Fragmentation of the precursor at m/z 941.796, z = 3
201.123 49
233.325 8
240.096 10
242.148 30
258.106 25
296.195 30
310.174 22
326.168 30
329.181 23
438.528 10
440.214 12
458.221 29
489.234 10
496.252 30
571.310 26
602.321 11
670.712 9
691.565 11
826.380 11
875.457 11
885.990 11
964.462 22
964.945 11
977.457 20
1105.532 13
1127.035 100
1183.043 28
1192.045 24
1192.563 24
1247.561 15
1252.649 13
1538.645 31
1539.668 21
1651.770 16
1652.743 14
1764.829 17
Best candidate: unidentified
Neutral mass: 2822.366 Da

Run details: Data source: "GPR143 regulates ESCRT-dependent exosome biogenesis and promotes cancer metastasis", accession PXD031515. Origin (species): Homo sapiens. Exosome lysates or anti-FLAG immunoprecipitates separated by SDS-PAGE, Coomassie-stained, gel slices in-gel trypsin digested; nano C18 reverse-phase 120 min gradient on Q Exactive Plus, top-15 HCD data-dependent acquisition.